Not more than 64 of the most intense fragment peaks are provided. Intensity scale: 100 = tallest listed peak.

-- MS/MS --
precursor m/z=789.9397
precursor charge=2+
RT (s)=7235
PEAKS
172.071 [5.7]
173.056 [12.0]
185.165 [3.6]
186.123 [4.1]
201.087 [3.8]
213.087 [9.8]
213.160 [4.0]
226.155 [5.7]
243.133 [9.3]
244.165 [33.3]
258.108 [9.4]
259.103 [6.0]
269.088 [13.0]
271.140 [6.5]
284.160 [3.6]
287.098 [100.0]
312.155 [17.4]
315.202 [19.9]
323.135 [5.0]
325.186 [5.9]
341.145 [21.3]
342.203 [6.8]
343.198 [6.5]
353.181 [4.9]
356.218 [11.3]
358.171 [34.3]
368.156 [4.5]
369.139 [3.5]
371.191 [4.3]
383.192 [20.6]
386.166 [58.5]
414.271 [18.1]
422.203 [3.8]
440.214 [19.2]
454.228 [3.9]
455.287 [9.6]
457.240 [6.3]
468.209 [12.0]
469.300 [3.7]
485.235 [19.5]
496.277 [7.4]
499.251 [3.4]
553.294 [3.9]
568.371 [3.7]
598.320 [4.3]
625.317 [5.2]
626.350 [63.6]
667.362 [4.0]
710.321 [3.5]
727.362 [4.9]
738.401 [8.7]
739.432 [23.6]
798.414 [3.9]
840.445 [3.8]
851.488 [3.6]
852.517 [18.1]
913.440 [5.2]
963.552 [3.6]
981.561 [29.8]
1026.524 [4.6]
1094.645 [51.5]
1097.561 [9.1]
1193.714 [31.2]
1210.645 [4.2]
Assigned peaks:
- 244.17: y2
- 315.20: y3
- 414.27: y4
- 626.35: y6
- 739.43: y7
- 852.52: y8
- 981.56: y9
- 1094.65: y10
- 1193.71: y11
- 173.06: b2
- 287.10: b3
- 386.17: b4
- 485.24: b5
- 598.32: b6
- 727.36: b7
- 840.45: b8
- 226.16: y2-18
- 963.55: y9-18
- 269.09: b3-18
- 368.16: b4-18
- 369.14: b4-17
- 468.21: b5-17
- 259.10: a3
- 358.17: a4
- 457.24: a5
- 172.07: int. GN
- 185.17: int. VI-28
- 213.09: int. PD
- 213.16: int. VI
- 243.13: int. IE
- 271.14: int. GNV
- 312.16: int. PDV
- 342.20: int. VIE
- 356.22: int. IEL
- 383.19: int. PDVA
- 455.29: int. VIEL
- 469.30: int. IELL
Peptide call: DGNVVIELLPDVAPK
Chance of being right: 99%
Mods: none; Molecular formula: C71H119N17O23; Calculated mass: 1577.8665 Da; Precursor mass error: -1.0 ppm; Intensity explained: 81%; Bonds covered: 11 of 14; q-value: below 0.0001; Order taken from the database: D1-G2, P10-D11, P14-K15
Likely interfering peptide: AEGLIAIDGVYNAFK (2+), giving b2 201.09, b3 258.11, b4 371.19, y7 798.41, y8 913.44, y9 1026.52, y10 1097.56, y11 1210.65

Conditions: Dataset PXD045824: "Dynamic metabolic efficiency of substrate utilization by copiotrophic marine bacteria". Organisms in this study: Alteromonas macleodii and Ruegeria pomeroyi DSS-3. The sample: strain: DSS-3; material: cells; medium: acetate. Proteins were cut into peptides with trypsin. Acquisition instrument: Orbitrap Fusion.